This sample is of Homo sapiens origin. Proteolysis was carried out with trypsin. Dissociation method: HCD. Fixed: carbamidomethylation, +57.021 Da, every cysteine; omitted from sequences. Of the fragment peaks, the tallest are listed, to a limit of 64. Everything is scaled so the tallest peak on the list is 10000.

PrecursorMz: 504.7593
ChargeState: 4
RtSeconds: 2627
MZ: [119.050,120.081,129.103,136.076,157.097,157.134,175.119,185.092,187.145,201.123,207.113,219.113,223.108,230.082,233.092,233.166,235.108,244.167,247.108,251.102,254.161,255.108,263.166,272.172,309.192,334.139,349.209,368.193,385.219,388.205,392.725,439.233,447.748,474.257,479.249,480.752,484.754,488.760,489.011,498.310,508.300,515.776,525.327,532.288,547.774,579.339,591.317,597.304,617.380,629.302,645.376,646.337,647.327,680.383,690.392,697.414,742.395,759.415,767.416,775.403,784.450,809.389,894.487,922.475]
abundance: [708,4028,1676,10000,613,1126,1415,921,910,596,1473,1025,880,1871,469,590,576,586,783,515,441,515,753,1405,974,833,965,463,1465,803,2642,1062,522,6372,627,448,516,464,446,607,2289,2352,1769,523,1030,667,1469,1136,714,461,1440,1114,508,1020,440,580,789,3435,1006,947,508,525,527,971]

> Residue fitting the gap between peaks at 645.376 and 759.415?
The match is asparagine (N): gap 114.039, residue mass 114.043.

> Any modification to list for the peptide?
Yes, namely oxidation on M8.

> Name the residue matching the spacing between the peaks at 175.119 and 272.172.
Gap: 97.053 | Match: proline (P) | Residue mass: 97.053

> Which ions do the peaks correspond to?
175.119 y1+
272.172 y2+
525.327 y4+
263.166 y4++
697.414 y6+
349.209 y6++
784.450 y7+
392.725 y7++
474.257 y8++
547.774 y9++
629.302 y10++
385.219 b3+
498.310 b4+
645.376 b5+
759.415 b6+
922.475 b7+
254.161 y2-H2O+
508.300 y4-NH3+
579.339 y5-NH3+
680.383 y6-NH3+
767.416 y7-NH3+
515.776 y9-CH4SO++
597.304 y10-CH4SO++
368.193 b3-NH3+
742.395 b6-NH3+
201.123 a2+
617.380 a5+
894.487 a7+
488.760 p-CH4SO++++
223.108 YS-CO internal
233.092 YS-H2O internal
251.102 YS internal
532.288 DRLF internal
120.081 Imm-F
136.076 Imm-Y
489.011 p-CH4SO++++ M+1

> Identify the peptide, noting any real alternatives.
IDRLFNYM[+15.9949]YSTAPRPR (confident)

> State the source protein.
[Pyruvate dehydrogenase (acetyl-transferring)] kinase isozyme 1, mitochondrial (PDK1, Q15118), residues 328 to 343.